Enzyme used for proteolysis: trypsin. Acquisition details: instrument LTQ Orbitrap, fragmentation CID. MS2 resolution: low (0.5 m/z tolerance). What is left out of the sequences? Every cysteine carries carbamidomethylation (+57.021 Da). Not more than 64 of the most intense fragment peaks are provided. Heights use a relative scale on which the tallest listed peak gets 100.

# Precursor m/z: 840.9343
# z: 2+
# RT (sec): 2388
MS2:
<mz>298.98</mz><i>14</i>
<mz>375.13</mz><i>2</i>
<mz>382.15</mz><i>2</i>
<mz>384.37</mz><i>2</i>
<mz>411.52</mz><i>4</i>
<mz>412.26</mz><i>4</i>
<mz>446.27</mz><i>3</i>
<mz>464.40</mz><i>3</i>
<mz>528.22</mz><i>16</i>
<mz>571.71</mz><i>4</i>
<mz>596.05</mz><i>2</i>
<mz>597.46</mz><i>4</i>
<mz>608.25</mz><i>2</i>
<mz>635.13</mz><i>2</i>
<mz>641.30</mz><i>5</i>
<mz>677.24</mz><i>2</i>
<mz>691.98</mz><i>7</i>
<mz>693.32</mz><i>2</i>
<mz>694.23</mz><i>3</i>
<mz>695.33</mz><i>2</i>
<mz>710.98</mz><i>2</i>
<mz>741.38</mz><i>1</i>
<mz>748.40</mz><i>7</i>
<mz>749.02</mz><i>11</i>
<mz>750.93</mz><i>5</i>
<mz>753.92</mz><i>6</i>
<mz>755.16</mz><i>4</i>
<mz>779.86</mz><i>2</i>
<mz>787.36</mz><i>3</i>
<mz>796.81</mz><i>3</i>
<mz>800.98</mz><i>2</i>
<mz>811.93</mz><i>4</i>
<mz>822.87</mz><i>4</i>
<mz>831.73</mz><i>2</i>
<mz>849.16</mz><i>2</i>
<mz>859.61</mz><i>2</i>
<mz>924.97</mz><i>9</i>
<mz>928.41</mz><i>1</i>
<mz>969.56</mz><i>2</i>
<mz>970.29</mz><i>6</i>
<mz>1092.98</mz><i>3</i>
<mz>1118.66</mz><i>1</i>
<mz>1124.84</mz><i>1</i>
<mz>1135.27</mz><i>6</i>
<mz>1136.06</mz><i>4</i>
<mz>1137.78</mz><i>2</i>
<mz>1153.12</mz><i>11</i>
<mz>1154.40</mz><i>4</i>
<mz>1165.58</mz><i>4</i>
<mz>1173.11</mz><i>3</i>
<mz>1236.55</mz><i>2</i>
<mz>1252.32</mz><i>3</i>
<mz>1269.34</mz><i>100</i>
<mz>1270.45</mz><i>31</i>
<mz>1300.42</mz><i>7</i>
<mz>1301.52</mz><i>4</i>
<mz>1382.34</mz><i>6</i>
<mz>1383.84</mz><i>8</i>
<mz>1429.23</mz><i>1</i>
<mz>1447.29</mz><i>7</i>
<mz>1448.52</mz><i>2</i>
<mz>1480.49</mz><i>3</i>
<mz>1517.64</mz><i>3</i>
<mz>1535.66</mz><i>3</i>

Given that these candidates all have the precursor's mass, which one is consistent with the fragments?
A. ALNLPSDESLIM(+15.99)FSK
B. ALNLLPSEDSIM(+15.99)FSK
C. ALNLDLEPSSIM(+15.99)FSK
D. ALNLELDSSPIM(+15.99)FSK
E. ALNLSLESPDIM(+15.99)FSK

Candidate A: ALNLPSDESLIM(+15.99)FSK.

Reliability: firm
Peak assignments: 298.98: b3, 528.22: y4, 596.05: b6, 641.30: y5, 694.23: b7-NH3, 695.33: b7-NH3+i, 749.02: y13(2+), 970.29: y8, 1135.27: b11-H2O, 1153.12: b11, 1154.40: y10-H2O, 1252.32: y11-NH3, 1269.34: y11, 1270.45: y11+i, 1300.42: b12, 1301.52: b12+i, 1382.34: y12, 1517.64: b14-NH3